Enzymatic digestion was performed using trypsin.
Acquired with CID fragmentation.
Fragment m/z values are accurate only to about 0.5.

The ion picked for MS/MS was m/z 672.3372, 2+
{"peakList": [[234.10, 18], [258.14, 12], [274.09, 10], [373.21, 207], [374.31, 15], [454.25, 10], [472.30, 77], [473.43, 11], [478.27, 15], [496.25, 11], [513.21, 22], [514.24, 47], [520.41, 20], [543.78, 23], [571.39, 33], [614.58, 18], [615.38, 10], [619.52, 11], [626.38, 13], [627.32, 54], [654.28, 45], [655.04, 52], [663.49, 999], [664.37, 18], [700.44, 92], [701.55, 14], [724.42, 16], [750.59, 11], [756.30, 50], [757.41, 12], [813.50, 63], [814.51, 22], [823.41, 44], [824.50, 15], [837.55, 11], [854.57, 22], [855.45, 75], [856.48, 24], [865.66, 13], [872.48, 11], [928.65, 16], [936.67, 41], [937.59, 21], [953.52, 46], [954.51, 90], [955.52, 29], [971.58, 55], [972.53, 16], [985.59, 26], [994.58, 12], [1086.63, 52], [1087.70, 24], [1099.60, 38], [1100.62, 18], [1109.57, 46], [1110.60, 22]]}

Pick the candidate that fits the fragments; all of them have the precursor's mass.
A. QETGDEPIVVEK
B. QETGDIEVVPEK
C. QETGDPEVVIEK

Selected: B, QETGDIEVVPEK.

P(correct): 99%
Assigned peaks: 373.21 y3; 472.30 y4; 571.39 y5; 700.44 y6; 813.50 y7; 985.59 y9; 1086.63 y10; 543.78 y10^2; 872.48 b8; 971.58 b9; 513.21 b5-H2O; 514.24 b5-NH3; 627.32 b6-NH3; 756.30 b7-NH3; 854.57 b8-H2O; 855.45 b8-NH3; 953.52 b9-H2O; 954.51 b9-NH3; 663.49 precursor-H2O^2; 374.31 y3 M+1; 473.43 y4 M+1; 701.55 y6 M+1; 757.41 b7-NH3 M+1; 814.51 y7 M+1; 856.48 b8-NH3 M+1; 955.52 b9-NH3 M+1; 972.53 b9 M+1; 1087.70 y10 M+1